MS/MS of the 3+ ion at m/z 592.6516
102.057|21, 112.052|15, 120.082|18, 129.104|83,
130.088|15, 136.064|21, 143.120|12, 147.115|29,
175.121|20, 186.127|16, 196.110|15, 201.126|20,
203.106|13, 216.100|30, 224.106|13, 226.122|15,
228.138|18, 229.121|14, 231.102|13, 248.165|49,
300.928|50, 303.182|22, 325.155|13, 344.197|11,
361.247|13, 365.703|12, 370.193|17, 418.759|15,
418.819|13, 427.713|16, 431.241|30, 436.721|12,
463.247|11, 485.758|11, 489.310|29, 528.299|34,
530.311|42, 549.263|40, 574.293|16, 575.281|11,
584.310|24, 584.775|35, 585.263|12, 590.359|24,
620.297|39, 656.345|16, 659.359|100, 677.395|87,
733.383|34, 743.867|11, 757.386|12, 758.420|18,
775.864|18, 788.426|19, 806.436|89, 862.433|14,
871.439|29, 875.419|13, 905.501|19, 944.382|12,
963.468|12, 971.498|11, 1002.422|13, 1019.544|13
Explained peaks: 806.436 y8; 677.395 y7; 129.104 y1-H2O; 248.165 y2; 216.100 b2; 871.439 b8; 147.115 y1; 489.310 y5; 590.359 y6; 102.057 Imm-E; 201.126 internal VE-CO; 905.501 y9; 788.426 y8-H2O; 370.193 b7-H2O(2+); 656.345 b6; 427.713 b8-NH3(2+); 130.088 y1-NH3; 229.121 internal VE; 203.106 internal TT; 1019.544 y10; 361.247 y3; 757.386 b7; 344.197 b3; 485.758 b9(2+)
Interpretation: TNKPNTTNVESTGAITK
Estimated confidence: confident, 99%
Mods: none
Chemical formula: C73H126N22O29
Calculated monoisotopic mass: 1774.9061 Da
Mass error: +15.1 ppm
Intensity explained: 44%
Cleavages seen: 12 of 16
Measured neutral mass: 1774.933 Da
Stretches of unproven order: T1-N2, P4-T6, G13-A14

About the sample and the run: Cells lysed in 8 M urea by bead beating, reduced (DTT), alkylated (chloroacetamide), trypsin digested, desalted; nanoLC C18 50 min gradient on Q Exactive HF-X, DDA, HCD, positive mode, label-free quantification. Recorded for this sample: material: bacterial cells; medium: meat simulation medium; time: exponential growth phase. The enzyme used for digestion was trypsin. For these measurements the instrument was Q Exactive HF-X and fragmentation was done by HCD.